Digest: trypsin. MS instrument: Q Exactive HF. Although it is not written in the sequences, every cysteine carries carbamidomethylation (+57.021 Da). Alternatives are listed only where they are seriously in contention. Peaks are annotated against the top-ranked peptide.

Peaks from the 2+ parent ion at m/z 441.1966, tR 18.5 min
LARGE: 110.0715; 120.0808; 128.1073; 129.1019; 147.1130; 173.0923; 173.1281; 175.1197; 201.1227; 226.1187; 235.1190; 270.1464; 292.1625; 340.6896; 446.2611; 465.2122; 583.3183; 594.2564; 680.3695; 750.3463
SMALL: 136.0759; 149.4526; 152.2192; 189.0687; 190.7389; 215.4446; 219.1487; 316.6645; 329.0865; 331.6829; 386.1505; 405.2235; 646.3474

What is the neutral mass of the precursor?
A neutral mass of 880.379 Da follows from (m/z − 1.00728) × 2.

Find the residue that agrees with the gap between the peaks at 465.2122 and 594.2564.
Peak-to-peak difference 129.0442; matches glutamate (E), residue mass 129.0426.

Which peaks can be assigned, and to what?
mz,ion
129.1019,y_1-H2O
147.1130,y_1
189.0687,b_2
465.2122,y_4
594.2564,y_5
750.3463,y_7

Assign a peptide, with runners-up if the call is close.
1. MGVEGCTK [almost certain]

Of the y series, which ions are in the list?
y1, y4, y5 and y7.

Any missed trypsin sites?
No missed sites.

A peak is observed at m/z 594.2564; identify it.
m/z 594.2564 = y_5; the last 5 residues (EGCTK), charge 1+.

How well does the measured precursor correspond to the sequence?
Error +0.4 ppm vs. calculated m/z 441.1964.